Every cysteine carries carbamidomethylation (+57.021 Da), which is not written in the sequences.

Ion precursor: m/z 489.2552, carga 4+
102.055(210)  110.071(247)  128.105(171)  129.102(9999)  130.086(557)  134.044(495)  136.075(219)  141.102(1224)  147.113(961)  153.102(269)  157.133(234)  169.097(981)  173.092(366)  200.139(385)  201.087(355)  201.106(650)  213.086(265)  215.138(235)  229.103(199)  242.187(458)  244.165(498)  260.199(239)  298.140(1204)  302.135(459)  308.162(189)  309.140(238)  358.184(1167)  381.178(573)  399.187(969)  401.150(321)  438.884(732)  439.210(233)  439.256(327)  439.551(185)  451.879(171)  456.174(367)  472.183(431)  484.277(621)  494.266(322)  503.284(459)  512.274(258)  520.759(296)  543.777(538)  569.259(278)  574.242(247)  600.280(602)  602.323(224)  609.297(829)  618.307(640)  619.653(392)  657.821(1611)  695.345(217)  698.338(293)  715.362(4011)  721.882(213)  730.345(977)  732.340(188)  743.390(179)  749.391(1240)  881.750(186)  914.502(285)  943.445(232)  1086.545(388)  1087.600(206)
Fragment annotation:
- 147.113: y1
- 260.199: y2
- 503.284: y4
- 618.307: y5
- 715.362: y6
- 358.184: y6++
- 914.502: y8
- 1086.545: y10
- 543.777: y10++
- 609.297: y11++
- 657.821: y12++
- 438.884: y12+++
- 619.653: y17+++
- 169.097: b2
- 298.140: b3
- 399.187: b4
- 512.274: b5
- 520.759: b10++
- 129.102: y1-H2O
- 130.086: y1-NH3
- 242.187: y2-H2O
- 698.338: y6-NH3
- 381.178: b4-H2O
- 494.266: b5-H2O
- 141.102: a2
- 484.277: a5
- 173.092: int. AE-CO
- 200.139: int. AK
- 201.087: int. AE
- 201.106: int. PM-CO
- 213.086: int. PD
- 215.138: int. TL
- 229.103: int. PM
- 302.135: int. AET
- 401.150: int. PMGN(+0.98)
- 456.174: int. PDEN
- 472.183: int. PMGN(+0.98)A
- 569.259: int. PDENL
- 600.280: int. PMGN(+0.98)AK
- 102.055: imm E
Candidates:
1. PAETLKPMGN(+0.98)AKPDENLK - 0.99
Modified residues: deamidation on N10; Monoisotopic mass: 1952.9877 Da; Error: +2.0 ppm; Bonds covered: 14 of 17; Source protein: Myosin light chain kinase, smooth muscle (MYLK, Q15746); Organism: Homo sapiens; Neutral mass: 1952.992 Da; Order not fixed by the main ion series: G9-N10, A11-K12, E15-N16

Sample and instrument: The analysed material came from Homo sapiens. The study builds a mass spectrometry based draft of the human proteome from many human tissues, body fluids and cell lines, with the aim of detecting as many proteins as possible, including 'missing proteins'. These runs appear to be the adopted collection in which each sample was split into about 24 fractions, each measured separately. Digest: trypsin. Fragmentation | HCD.